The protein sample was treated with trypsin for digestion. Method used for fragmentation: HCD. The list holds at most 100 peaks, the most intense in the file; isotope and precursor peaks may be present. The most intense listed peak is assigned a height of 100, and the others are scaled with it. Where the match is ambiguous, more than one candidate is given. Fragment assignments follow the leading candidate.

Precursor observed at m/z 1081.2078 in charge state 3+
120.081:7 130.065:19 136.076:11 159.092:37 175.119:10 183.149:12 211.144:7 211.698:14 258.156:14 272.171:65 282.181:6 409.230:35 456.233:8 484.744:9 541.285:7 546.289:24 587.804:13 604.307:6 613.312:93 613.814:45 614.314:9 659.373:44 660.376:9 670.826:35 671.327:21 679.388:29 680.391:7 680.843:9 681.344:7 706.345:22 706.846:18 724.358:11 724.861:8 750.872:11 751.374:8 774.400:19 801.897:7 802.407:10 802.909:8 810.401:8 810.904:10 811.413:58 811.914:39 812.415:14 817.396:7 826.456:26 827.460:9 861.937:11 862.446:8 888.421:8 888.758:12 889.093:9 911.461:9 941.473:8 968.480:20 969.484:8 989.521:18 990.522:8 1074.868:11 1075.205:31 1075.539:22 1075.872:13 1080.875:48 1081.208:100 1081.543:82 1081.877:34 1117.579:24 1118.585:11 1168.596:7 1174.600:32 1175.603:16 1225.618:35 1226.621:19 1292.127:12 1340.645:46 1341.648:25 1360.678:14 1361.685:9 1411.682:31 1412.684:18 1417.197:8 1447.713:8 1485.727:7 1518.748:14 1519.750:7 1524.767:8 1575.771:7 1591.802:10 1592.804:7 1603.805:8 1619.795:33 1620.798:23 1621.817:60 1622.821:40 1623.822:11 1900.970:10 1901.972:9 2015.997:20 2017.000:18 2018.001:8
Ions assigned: 120.081 is F immonium, 136.076 is Y immonium, 159.092 is W immonium, 175.119 is y1, 183.149 is int PI-CO, 211.144 is int PI, 258.156 is b2, 272.171 is y2, 282.181 is int PIA, 409.230 is y3, 456.233 is y7^2+, 484.744 is y8^2+, 541.285 is y9^2+, 546.289 is y4, 587.804 is b11^2+, 604.307 is y11-H2O^2+, 613.312 is y11^2+, 613.814 is y11^2+ iso1, 614.314 is y11^2+ iso2, 659.373 is y5, 660.376 is y5 iso1, 670.826 is y12^2+, 671.327 is y12^2+ iso1, 679.388 is b7, 680.391 is b7 iso1, 680.843 is b12^2+, 681.344 is b12^2+ iso1, 706.345 is y13^2+, 706.846 is y13^2+ iso1, 724.358 is b13^2+, 724.861 is b13^2+ iso1, 750.872 is b14-H2O^2+, 751.374 is b14-H2O^2+ iso1, 774.400 is y6, 802.407 is y15-H2O^2+, 802.909 is y15-H2O^2+ iso1, 810.401 is b15^2+, 810.904 is b15^2+ iso1, 811.413 is y15^2+, 811.914 is y15^2+ iso1, 812.415 is y15^2+ iso2, 826.456 is b8, 827.460 is b8 iso1, 861.937 is y16^2+, 862.446 is y16^2+ iso1, 911.461 is y7, 968.480 is y8, 969.484 is y8 iso1, 989.521 is b9, 990.522 is b9 iso1, 1074.868 is precursor-H2O^3+, 1075.205 is precursor-NH3^3+, 1075.539 is precursor-NH3^3+ iso1, 1075.872 is precursor-NH3^3+ iso2, 1080.875 is precursor^3+, 1081.208 is precursor^3+ iso1, 1081.543 is precursor^3+ iso2, 1081.877 is precursor^3+ iso3, 1117.579 is b10, 1118.585 is b10 iso1, 1168.596 is y10, 1174.600 is b11, 1175.603 is b11 iso1, 1225.618 is y11, 1226.621 is y11 iso1, 1340.645 is y12, 1341.648 is y12 iso1, 1360.678 is b12, 1361.685 is b12 iso1, 1411.682 is y13, 1412.684 is y13 iso1, 1447.713 is b13, 1518.748 is b14, 1519.750 is b14 iso1, 1524.767 is y14, 1591.802 is a15, 1592.804 is a15 iso1, 1603.805 is y15-H2O, 1619.795 is b15, 1620.798 is precursor^2+, 1621.817 is y15, 1622.821 is y15 iso1, 1623.822 is y15 iso2, 1900.970 is b18, 1901.972 is b18 iso1, 2015.997 is b19, 2017.000 is b19 iso1, 2018.001 is b19 iso2
Assignment: RTPPAGVFYQGWSATPIAN(+0.98)GSLGHDIHHPR selected as M+1
Estimated confidence: 90%
Other possibilities: none close
PTMs: deamidation on N19
Calculated monoisotopic mass: 3239.6013 Da
Matched intensity: 94%
Backbone bonds with an ion: 24 of 29
Residues whose order the peaks leave open: R1-T2, P3-V7